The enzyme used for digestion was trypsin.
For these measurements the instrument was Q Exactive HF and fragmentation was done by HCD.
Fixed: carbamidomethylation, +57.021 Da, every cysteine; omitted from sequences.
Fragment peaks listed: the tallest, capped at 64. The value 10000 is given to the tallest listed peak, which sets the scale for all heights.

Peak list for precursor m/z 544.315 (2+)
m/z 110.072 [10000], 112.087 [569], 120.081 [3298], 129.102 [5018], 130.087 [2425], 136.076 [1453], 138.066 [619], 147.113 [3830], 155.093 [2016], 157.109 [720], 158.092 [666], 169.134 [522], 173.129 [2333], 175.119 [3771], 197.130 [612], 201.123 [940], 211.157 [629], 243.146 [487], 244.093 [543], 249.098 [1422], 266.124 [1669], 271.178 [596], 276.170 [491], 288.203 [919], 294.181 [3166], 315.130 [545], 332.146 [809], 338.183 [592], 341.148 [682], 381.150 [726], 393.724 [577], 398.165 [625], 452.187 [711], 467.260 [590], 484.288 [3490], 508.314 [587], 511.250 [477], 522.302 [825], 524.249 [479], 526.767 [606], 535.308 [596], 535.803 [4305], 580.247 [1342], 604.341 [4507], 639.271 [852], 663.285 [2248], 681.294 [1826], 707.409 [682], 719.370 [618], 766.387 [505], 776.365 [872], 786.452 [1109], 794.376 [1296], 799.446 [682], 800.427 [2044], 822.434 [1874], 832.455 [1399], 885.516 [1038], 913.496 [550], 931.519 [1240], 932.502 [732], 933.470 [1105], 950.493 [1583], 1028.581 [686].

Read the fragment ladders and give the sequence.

The precursor m/z of 544.315 at charge 2+ translates to a neutral mass of 1086.615 Da.

In the y series, reading runs from the C-terminus and begins at water plus a proton (19.018):
y1 175.119: +156.101 = R
y2 288.203: +113.084 = L/I
y ion 604.341: +316.138 = possibly C(+57.02) + R
y ion 719.370: +115.029 = D
y ion 832.455: +113.085 = L/I
y ion 931.519: +99.064 = V
Final y -> MH+: 156.10 = R

Beginning at a proton (1.007), read the b ions from the N-terminus:
b ion 484.288: +483.281 = an unread stretch
b ion 800.427: +316.139 = possibly C(+57.02) + R
Going from the last b ion to the whole peptide (MH+ minus water): 269.19 = possibly L/I + R

What the steps support is RVLD(316.139 Da)LR; they leave the rest open. Leu and Ile weigh the same, so both are written L.

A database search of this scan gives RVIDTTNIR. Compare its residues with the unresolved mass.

The gap of 316.139 is TTN, calculated 316.138.
Whole peptide: calculated 1086.615 Da, measured 1086.615.

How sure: almost certain, 99%
Ions assigned: 604.341 y5 | 535.803 precursor-NH3^2 | 175.119 y1 | 484.288 b4 | 800.427 b7 | 832.455 y7 | 931.519 y8 | 288.203 y2 | 157.109 y1-H2O | 158.092 y1-NH3 | 719.370 y6 | 271.178 y2-NH3 | 535.308 precursor-H2O^2 | 467.260 b4-NH3 | 112.087 imm. R-NH3 | 243.146 y4-H2O^2
Likely also present: HQDAQTLFK (2+, m/z 544.28): 147.113 y1 | 266.124 b2 | 294.181 y2 | 381.150 b3 | 452.187 b4 | 508.314 y4 | 580.247 b5 | 681.294 b6 | 707.409 y6 | 794.376 b7 | 822.434 y7 | 950.493 y8